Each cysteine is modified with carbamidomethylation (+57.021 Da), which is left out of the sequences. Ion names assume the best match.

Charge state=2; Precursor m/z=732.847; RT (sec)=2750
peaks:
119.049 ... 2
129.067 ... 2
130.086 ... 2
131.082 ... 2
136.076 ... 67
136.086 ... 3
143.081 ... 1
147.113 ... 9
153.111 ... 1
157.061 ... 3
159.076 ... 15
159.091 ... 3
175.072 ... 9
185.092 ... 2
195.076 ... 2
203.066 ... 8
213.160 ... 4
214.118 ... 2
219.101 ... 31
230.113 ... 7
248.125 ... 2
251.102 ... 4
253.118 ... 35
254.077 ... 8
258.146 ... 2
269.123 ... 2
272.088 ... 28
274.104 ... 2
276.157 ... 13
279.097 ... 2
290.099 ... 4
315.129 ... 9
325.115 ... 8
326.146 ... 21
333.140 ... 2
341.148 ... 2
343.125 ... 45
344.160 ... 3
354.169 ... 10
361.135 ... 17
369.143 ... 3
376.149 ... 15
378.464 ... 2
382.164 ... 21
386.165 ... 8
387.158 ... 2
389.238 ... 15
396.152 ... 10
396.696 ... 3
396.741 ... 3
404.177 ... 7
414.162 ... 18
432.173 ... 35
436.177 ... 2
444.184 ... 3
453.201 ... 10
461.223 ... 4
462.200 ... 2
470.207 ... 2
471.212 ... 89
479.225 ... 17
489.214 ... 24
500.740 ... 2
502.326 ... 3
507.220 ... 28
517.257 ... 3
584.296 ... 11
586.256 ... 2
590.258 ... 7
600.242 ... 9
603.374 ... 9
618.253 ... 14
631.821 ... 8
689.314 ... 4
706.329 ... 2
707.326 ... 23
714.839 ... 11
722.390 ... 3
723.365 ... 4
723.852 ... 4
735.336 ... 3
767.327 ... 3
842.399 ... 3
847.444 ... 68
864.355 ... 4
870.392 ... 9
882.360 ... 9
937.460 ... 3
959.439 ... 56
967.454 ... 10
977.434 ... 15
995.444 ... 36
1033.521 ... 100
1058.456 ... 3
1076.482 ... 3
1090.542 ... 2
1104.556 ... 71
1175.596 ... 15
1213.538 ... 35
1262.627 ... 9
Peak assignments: y1 147.113 | y2 276.157 | y3 389.238 | y4 502.326 | y5 603.374 | y7 847.444 | y8 1033.521 | y8^2+ 517.257 | y9 1104.556 | y10 1175.596 | y11 1262.627 | y11^2+ 631.821 | b2 203.066 | b3 290.099 | b4 361.135 | b5 432.173 | b6 618.253 | y1-NH3 130.086 | y2-H2O 258.146 | b3-H2O 272.088 | b4-H2O 343.125 | b5-H2O 414.162 | b6-H2O 600.242 | b10-H2O 1058.456 | a2 175.072 | a4 333.140 | a5 404.177 | a6 590.258 | p-H2O^2+ 723.852 | int(SA-CO) 131.082 | int(AA) 143.081 | int(SA) 159.076 | int(SAA) 230.113 | Imm-W 159.091
What it could be:
#1 N[Deamidated]SSAAWDETLLEK, 99%
PTMs: deamidation on N1
Elemental formula: C63H97N15O25
Calculated mass: 1463.6780 Da
Cleavages seen: 10 of 12

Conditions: Species: Homo sapiens. Proteins were cut into peptides with trypsin. The method of fragmentation was HCD.